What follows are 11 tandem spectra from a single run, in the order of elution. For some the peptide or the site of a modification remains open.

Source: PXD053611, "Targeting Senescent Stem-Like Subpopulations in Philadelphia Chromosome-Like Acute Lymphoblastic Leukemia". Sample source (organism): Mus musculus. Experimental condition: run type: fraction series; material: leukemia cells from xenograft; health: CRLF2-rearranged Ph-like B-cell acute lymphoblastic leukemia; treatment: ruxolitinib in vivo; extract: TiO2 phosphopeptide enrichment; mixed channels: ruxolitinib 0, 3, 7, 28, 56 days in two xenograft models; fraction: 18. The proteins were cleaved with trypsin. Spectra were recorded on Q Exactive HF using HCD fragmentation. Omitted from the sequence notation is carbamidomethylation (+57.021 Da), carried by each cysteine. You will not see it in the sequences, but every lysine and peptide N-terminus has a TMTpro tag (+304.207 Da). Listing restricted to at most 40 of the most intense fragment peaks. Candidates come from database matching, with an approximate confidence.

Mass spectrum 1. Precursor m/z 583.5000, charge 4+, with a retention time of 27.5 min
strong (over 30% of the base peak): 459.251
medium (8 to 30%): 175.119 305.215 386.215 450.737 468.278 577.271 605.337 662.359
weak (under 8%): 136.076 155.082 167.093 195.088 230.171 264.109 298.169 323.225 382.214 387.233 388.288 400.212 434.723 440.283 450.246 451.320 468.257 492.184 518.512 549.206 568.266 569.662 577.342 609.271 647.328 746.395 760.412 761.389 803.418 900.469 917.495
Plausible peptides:
#1 YHGHS(ph)M(ox)SDPGVS(ph)YRTR selected as M+1: 0.60
#2 YHGHSM(ox)S(ph)DPGVS(ph)YRTR selected as M+1: 0.15
#3 YHGHS(ph)M(ox)SDPGVSYRT(ph)R selected as M+1: 0.10
#4 another sequence or form: 0.15
These differ only in where the modification sits.
Protein: Pyruvate dehydrogenase E1 component subunit alpha, somatic form, mitochondrial (Pdha1, P35486) | Residues: 289-304 | Species: Mus musculus
Marked peaks (first sequence): 175.119 is y1, 298.169 is y4^2, 609.271 is y10^2, 468.278 is b1, 605.337 is b2, 662.359 is b3, 400.212 is b4^2, 382.214 is y6-H3PO4^2, 917.495 is y8-H3PO4, 459.251 is y8-H3PO4^2, 434.723 is b5-H3PO4^2, 440.283 is a1, 577.342 is a2, 155.082 is int. PG, 167.093 is int. HG-CO, 195.088 is int. HG, 136.076 is Imm-Y, 305.215 is tag ion

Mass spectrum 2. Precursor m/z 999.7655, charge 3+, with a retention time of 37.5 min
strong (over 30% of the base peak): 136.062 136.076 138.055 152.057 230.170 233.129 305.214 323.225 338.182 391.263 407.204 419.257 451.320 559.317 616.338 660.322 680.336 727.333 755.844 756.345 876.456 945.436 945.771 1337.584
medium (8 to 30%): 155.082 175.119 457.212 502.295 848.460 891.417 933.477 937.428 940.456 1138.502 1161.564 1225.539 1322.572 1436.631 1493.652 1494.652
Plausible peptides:
#1 NM(ox)GGPYGGGNYGPGGSGGSGGYGGRS(ph)RY selected as M+1: 0.85
#2 another sequence or form: 0.15
Monoisotopic mass: 2995.2629 Da | Protein: Heterogeneous nuclear ribonucleoproteins A2/B1 (Hnrnpa2b1, O88569) | Residues: 326-353 | Species: Mus musculus
Marked peaks: 338.182 is y2, 419.257 is b1, 680.336 is b4, 940.456 is b6, 407.204 is y3-H3PO4, 727.333 is y16-H3PO4^2, 755.844 is y17-H3PO4^2, 1138.502 is y25-H3PO4^2, 502.295 is b2-CH4SO, 559.317 is b3-CH4SO, 616.338 is b4-CH4SO, 876.456 is b6-CH4SO, 933.477 is b7-CH4SO, 1161.564 is b10-CH4SO, 391.263 is a1, 136.076 is Imm-Y, 305.214 is tag ion, 756.345 is y17-H3PO4^2 M+1

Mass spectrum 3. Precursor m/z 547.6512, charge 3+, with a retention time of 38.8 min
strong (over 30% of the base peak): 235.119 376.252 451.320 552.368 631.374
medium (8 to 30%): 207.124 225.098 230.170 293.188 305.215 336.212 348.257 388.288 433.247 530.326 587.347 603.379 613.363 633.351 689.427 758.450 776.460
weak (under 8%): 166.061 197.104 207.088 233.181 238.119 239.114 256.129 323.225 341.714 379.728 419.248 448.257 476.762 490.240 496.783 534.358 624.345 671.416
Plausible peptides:
#1 APGTPHSHTK: 0.99
Monoisotopic mass: 1639.9291 Da | Protein: Large ribosomal subunit protein eL18 (Rpl18, P35980) | Residues: 155-164 | Species: Mus musculus
Marked peaks: 451.320 is y1, 552.368 is y2, 689.427 is y3, 776.460 is y4, 633.351 is y9^2, 376.252 is b1, 530.326 is b3, 631.374 is b4, 433.247 is b6^2, 476.762 is b7^2, 534.358 is y2-H2O, 671.416 is y3-H2O, 336.212 is y3-H2O^2, 758.450 is y4-H2O, 379.728 is y4-H2O^2, 448.257 is y5-H2O^2, 496.783 is y6-H2O^2, 624.345 is y9-H2O^2, 613.363 is b4-H2O, 348.257 is a1, 603.379 is a4, 197.104 is int. HS-CO, 207.088 is int. HS-H2O, 207.124 is int. PH-CO, 225.098 is int. HS, 235.119 is int. PH, 238.119 is int. PGT-H2O, 239.114 is int. HT, 256.129 is int. PGT, 490.240 is int. PGTPH, 305.215 is tag ion

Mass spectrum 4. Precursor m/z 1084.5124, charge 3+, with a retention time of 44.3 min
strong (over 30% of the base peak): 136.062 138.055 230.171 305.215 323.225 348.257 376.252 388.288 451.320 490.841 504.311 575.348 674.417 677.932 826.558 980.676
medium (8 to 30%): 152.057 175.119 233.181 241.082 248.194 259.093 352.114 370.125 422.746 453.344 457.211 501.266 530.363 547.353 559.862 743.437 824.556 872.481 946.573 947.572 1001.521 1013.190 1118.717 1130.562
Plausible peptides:
#1 AQAVS(ph)EEEEEEEGQSSS(ph)PKK selected as M+1: 0.75
#2 AQAVS(ph)EEEEEEEGQS(ph)SSPKK selected as M+1: 0.10
#3 AQAVS(ph)EEEEEEEGQSS(ph)SPKK selected as M+1: 0.10
These differ only in where the modification sits.
Protein: ATP-dependent RNA helicase DDX24 (Ddx24, Q9ESV0) | Residues: 76-95 | Species: Mus musculus
Marked peaks (first sequence): 451.320 is y1, 980.676 is y3, 490.841 is y3^2, 376.252 is b1, 504.311 is b2, 575.348 is b3, 674.417 is b4, 743.437 is b5-H3PO4, 872.481 is b6-H3PO4, 1001.521 is b7-H3PO4, 1130.562 is b8-H3PO4, 348.257 is a1, 547.353 is a3, 241.082 is int. EE-H2O, 259.093 is int. EE, 530.363 is int. PK, 305.215 is tag ion

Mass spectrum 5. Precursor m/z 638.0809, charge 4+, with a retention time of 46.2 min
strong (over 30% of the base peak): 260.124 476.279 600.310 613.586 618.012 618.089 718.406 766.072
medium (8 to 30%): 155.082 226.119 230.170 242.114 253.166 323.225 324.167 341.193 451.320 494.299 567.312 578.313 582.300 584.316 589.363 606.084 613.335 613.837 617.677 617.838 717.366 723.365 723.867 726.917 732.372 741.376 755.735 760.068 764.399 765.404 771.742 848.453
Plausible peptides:
#1 GNLELRPGATRPGASS(ph)PSRPGS selected as M+1: 0.75
#2 GNLELRPGATRPGAS(ph)SPSRPGS selected as M+1: 0.10
#3 another sequence or form: 0.15
These differ only in where the modification sits.
Protein: CDK5 regulatory subunit-associated protein 2 (Cdk5rap2, Q8K389) | Residues: 1801-1822 | Species: Mus musculus
Marked peaks (first sequence): 260.124 is y3, 600.310 is y6, 476.279 is b2, 589.363 is b3, 718.406 is b4, 494.299 is b6^2, 242.114 is y3-H2O, 582.300 is y6-H2O, 732.372 is y16-H3PO4^2, 726.917 is b11-NH3^2, 613.335 is precursor-H3PO4^4, 155.082 is int. PG, 226.119 is int. PGA, 341.193 is int. PSR, 613.586 is precursor-H3PO4^4 M+1, 613.837 is precursor-H3PO4^4 M+2

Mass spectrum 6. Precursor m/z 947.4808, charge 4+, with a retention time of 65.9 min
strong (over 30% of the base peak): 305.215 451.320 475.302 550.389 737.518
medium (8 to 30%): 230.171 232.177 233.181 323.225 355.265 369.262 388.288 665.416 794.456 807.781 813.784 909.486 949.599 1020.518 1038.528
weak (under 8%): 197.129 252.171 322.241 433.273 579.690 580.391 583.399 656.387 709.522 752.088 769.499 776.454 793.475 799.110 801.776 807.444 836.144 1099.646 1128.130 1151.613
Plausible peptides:
#1 KPDGVKES(ph)TES(ph)SNTTIEDEDVK selected as M+2: 0.15
#2 KPDGVKES(ph)TESS(ph)NTTIEDEDVK selected as M+2: 0.10
#3 KPDGVKESTES(ph)S(ph)NTTIEDEDVK selected as M+2: 0.10
#4 KPDGVKES(ph)T(ph)ESSNTTIEDEDVK selected as M+2: 0.05
#5 another sequence or form: 0.60
These differ only in where the modification sits.
Marked peaks (first sequence): 451.320 is y1, 550.389 is y2, 665.416 is y3, 794.456 is y4, 909.486 is y5, 1038.528 is y6, 1151.613 is y7, 737.518 is b1, 369.262 is b1^2, 949.599 is b3, 475.302 is b3^2, 769.499 is b6^2, 776.454 is y4-H2O, 1020.518 is y6-H2O, 709.522 is a1, 305.215 is tag ion

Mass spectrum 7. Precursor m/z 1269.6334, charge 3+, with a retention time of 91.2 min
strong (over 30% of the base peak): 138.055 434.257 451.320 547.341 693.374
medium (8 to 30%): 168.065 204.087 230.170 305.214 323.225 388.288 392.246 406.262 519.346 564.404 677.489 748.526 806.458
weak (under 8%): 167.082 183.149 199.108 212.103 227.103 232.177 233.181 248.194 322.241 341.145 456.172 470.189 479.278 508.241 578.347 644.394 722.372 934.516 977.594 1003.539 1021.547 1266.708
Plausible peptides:
#1 ELPPPS(ph)EEIKTGEDEDEEDNDALLK selected as M+2: 0.75
#2 ELPPPSEEIKT(ph)GEDEDEEDNDALLK selected as M+2: 0.15
These differ only in where the modification sits.
Protein: THO complex subunit 1 (Thoc1, Q8R3N6) | Residues: 532-556 | Species: Mus musculus
Marked peaks (first sequence): 451.320 is y1, 564.404 is y2, 677.489 is y3, 748.526 is y4, 977.594 is y6, 434.257 is b1, 547.341 is b2, 644.394 is b3, 406.262 is a1, 519.346 is a2, 305.214 is tag ion

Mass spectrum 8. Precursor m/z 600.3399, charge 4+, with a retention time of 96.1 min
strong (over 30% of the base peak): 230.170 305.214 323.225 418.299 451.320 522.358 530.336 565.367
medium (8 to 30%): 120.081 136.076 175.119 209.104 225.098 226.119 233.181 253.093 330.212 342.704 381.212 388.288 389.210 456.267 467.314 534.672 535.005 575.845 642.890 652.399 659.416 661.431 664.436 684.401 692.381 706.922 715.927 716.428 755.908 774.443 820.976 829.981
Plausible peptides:
#1 LFVIRGS(ph)PQQIDHAK selected as M+1: 0.99
Monoisotopic mass: 2396.3227 Da | Protein: Far upstream element-binding protein 2 (Khsrp, Q3U0V1) | Residues: 475-489 | Species: Mus musculus
Marked peaks: 451.320 is y1, 522.358 is y2, 659.416 is y3, 330.212 is y3^2, 774.443 is y4, 418.299 is b1, 565.367 is b2, 664.436 is b3, 467.314 is b5^2, 755.908 is b10^2, 530.336 is b7-H3PO4^2, 642.890 is b9-H3PO4^2, 706.922 is b10-H3PO4^2, 820.976 is b12-H3PO4^2, 209.104 is int. HA, 225.098 is int. DH-CO, 226.119 is int. PQ, 253.093 is int. DH, 120.081 is Imm-F, 305.214 is tag ion

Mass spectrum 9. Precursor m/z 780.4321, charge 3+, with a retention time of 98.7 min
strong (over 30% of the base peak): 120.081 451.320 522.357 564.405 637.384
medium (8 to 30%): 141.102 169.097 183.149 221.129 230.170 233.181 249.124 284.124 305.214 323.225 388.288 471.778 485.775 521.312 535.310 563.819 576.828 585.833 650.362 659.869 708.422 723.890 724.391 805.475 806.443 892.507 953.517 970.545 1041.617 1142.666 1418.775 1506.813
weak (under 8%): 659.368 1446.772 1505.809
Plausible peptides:
#1 SRGFAFVTFESPADAK selected as M+1: 0.99
Monoisotopic mass: 2337.2614 Da
Marked peaks: 451.320 is y1, 522.357 is y2, 637.384 is y3, 708.422 is y4, 805.475 is y5, 892.507 is y6, 970.545 is b6, 485.775 is b6^2, 535.310 is b7^2, 585.833 is b8^2, 659.368 is b9^2, 1446.772 is b10, 723.890 is b10^2, 806.443 is b5-NH3, 953.517 is b6-NH3, 576.828 is b8-H2O^2, 650.362 is b9-H2O^2, 1418.775 is a10, 141.102 is int. PA-CO, 169.097 is int. PA, 221.129 is int. TF-CO, 249.124 is int. TF, 284.124 is int. PAD, 120.081 is Imm-F, 305.214 is tag ion, 659.869 is b9^2 M+1, 724.391 is b10^2 M+1

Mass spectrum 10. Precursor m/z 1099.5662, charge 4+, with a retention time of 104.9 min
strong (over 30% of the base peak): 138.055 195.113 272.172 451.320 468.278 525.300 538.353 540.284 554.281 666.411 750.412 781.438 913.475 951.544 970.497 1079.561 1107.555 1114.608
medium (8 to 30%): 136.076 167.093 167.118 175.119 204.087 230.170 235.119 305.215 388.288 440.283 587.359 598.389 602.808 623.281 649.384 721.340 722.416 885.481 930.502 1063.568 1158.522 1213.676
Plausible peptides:
#1 YGPQYGHPPPPPPPPDYGPHADSPVLM(ox)VYGLDQSK: 0.55
#2 another sequence or form: 0.45
Marked peaks: 451.320 is y1, 538.353 is y2, 666.411 is y3, 781.438 is y4, 951.544 is y6, 1114.608 is y7, 1213.676 is y8, 468.278 is b1, 525.300 is b2, 750.412 is b4, 913.475 is b5, 970.497 is b6, 1107.555 is b7, 554.281 is b7^2, 602.808 is b8^2, 649.384 is y3-NH3, 440.283 is a1, 722.416 is a4, 885.481 is a5, 1079.561 is a7, 167.118 is int. PP-CO, 195.113 is int. PP, 235.119 is int. HP, 136.076 is Imm-Y, 305.215 is tag ion

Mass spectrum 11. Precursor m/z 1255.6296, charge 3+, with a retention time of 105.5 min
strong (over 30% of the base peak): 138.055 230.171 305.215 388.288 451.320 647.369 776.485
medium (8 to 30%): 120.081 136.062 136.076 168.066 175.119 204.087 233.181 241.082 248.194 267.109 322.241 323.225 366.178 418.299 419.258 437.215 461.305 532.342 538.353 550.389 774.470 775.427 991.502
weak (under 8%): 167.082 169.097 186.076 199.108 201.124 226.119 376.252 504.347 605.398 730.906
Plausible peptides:
#1 NIDQSEFEGFS(ph)FVNS(ph)EFLKPEVK selected as M+2: 0.70
#2 NIDQS(ph)EFEGFS(ph)FVNSEFLKPEVK selected as M+2: 0.10
#3 NIDQS(ph)EFEGFSFVNS(ph)EFLKPEVK selected as M+2: 0.10
These differ only in where the modification sits.
Protein: Isoform Beta-II of Protein kinase C beta type (Prkcb, P68404-2) | Residues: 650-672 | Species: Mus musculus
Marked peaks (first sequence): 451.320 is y1, 550.389 is y2, 776.485 is y4, 419.258 is b1, 532.342 is b2, 647.369 is b3, 775.427 is b4, 991.502 is b6, 504.347 is a2, 120.081 is Imm-F, 305.215 is tag ion